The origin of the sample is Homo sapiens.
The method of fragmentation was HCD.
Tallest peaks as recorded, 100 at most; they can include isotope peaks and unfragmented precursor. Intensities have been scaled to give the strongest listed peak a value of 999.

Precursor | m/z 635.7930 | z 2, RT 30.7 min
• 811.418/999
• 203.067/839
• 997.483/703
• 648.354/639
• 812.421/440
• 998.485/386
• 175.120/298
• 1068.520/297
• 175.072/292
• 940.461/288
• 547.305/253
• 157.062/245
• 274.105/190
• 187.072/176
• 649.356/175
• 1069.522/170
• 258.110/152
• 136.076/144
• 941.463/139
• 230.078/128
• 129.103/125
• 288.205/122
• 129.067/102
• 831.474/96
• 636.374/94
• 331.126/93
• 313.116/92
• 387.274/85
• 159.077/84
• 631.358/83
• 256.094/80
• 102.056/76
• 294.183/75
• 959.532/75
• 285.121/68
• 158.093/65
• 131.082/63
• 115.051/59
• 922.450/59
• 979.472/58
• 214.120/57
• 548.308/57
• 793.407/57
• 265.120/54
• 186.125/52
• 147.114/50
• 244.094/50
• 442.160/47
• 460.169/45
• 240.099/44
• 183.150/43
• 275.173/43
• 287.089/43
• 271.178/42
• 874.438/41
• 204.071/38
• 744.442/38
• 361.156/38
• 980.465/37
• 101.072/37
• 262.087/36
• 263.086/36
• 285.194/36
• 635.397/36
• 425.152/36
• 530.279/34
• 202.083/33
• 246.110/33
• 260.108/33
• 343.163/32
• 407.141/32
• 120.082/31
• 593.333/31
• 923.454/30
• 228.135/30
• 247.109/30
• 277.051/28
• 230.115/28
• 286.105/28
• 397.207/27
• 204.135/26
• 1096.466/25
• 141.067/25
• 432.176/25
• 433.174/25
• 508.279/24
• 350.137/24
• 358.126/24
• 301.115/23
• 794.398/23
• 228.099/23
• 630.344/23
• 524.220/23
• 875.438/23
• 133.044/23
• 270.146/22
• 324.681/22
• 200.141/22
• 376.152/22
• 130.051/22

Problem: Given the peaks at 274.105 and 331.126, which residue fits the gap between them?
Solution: Taking the difference yields 57.021, in agreement with glycine (G), residue mass 57.021.

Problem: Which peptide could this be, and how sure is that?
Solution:
  SDAGEYTC[Carbamidomethyl]VLR (near certain)

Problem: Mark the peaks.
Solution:
- 101.07: int(AG-CO)
- 102.06: imm(E)
- 129.07: int(AG)
- 133.04: imm(C(cam))
- 136.08: imm(Y)
- 158.09: y1-NH3
- 159.08: int(DA-CO)
- 175.07: a2
- 175.12: y1
- 187.07: int(DA)
- 203.07: b2
- 204.07: b2 iso1
- 240.10: int(AGE-H2O)
- 244.09: int(DAG)
- 246.11: a3
- 247.11: int(YT-H2O)
- 256.09: b3-H2O
- 258.11: int(AGE)
- 260.11: int(C[Carbamidomethyl]V)
- 262.09: int(TC[Carbamidomethyl])
- 265.12: int(YT)
- 271.18: y2-NH3
- 274.11: b3
- 288.21: y2
- 313.12: b4-H2O
- 324.68: y5 2+
- 331.13: b4
- 350.14: int(GEY)
- 361.16: int(TC[Carbamidomethyl]V)
- 387.27: y3
- 397.21: y6-H2O 2+
- 407.14: int(YTC[Carbamidomethyl]-H2O)
- 425.15: int(YTC[Carbamidomethyl])
- 432.18: a5
- 442.16: b5-H2O
- 460.17: b5
- 524.22: int(YTC[Carbamidomethyl]V)
- 530.28: y4-NH3
- 547.31: y4
- 548.31: y4 iso1
- 630.34: y5-H2O
- 648.35: y5
- 649.36: y5 iso1
- 793.41: y6-H2O
- 794.40: y6-NH3
- 811.42: y6
- 812.42: y6 iso1
- 922.45: y7-H2O
- 923.45: y7-H2O iso1
- 940.46: y7
- 941.46: y7 iso1
- 979.47: y8-H2O
- 997.48: y8
- 998.49: y8 iso1
- 1068.52: y9
- 1069.52: y9 iso1
- 1096.47: b10

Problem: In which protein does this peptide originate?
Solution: Titin (TTN, Q8WZ42), residues 12110 to 12120.

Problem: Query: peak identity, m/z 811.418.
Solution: The identity of the m/z 811.418 peak is y6: the last 6 residues (YTCVLR), charge 1+.